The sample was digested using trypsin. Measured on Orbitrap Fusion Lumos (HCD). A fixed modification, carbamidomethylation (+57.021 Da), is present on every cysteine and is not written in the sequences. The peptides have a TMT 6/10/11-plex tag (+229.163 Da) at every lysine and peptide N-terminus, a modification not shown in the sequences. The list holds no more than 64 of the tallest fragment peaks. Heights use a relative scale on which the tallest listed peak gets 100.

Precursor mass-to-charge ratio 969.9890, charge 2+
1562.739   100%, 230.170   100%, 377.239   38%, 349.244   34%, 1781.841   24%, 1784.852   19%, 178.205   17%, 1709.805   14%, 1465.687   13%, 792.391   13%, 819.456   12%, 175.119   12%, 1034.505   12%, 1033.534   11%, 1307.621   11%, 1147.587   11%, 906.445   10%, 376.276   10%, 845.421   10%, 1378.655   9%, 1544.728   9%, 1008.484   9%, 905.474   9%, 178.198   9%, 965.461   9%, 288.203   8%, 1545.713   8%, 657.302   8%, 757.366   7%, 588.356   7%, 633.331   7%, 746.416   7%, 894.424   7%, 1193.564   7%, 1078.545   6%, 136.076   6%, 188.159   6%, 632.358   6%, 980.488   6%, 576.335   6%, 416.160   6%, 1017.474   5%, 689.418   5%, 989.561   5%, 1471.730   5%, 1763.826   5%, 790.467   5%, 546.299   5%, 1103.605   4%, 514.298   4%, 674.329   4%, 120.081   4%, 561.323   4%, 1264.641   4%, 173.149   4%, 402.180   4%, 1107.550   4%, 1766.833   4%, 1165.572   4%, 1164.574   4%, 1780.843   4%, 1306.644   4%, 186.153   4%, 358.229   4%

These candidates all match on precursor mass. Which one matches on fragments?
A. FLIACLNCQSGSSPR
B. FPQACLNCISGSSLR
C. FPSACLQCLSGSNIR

Answer: C
Matched b and y ion counts: 3 for A, 5 for B and 20 for C.

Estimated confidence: confident
Annotation:
mz,ion
1562.739,y14
230.170,cleaved tag
377.239,b1
349.244,a1
1465.687,y13
792.391,b5
175.119,y1
1034.505,y9
1033.534,b7
1307.621,y11
1147.587,y10
906.445,y8
1378.655,y12
1544.728,y14-H2O
905.474,b6
288.203,y2
1545.713,y14-NH3
657.302,internal-PSACLQ
633.331,y6
746.416,y7
1193.564,b8
632.358,b4
416.160,internal-PSAC
1017.474,y9-NH3
546.299,y5
120.081,Imm-F
561.323,b3
402.180,internal-CLQ
1165.572,a8
1306.644,b9